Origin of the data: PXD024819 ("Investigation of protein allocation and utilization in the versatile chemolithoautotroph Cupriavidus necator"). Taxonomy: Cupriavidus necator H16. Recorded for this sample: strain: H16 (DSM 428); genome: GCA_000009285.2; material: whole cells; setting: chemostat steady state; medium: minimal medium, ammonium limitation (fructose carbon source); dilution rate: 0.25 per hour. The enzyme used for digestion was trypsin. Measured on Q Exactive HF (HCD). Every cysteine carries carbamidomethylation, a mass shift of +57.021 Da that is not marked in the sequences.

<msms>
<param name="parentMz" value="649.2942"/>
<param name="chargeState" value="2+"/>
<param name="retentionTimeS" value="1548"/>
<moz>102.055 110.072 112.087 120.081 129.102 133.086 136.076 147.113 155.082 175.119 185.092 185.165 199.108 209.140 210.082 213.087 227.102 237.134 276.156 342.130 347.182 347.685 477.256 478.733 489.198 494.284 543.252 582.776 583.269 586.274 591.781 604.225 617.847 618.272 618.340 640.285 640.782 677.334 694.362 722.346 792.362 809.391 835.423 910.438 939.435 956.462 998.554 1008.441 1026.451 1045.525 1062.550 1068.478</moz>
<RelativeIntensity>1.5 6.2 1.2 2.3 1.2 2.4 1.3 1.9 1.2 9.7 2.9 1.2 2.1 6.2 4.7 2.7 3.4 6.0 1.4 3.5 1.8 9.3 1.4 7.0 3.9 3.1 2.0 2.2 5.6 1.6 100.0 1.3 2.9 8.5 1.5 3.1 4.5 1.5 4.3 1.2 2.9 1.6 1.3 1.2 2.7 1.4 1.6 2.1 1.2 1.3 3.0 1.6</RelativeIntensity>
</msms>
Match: DPEFDAEYRR
Match probability: 0.99
PTMs: none | Monoisotopic mass: 1296.5735 Da | Mass error: +0.3 ppm | Backbone bonds with an ion: 7 of 9 | Protein's organism: Cupriavidus necator | Measured neutral mass: 1296.574 Da | Order not fixed by the main ion series: A6-E7, Y8-R9
Marked peaks:
  102.055 imm(E)
  112.087 imm(R-NH3)
  120.081 imm(F)
  136.076 imm(Y)
  175.119 y1
  185.092 a2
  199.108 internal-PE-CO
  213.087 b2
  227.102 internal-PE
  342.130 b3
  347.685 y5^2
  477.256 y3-NH3
  478.733 y7^2
  489.198 b4
  494.284 y3
  543.252 y8^2
  582.776 y9-H2O^2
  583.269 y9-NH3^2
  591.781 y9^2
  604.225 b5
  640.285 p-H2O^2
  640.782 p-NH3^2
  677.334 y5-NH3
  694.362 y5
  792.362 y6-NH3
  809.391 y6
  939.435 y7-NH3
  956.462 y7
  1068.478 y8-NH3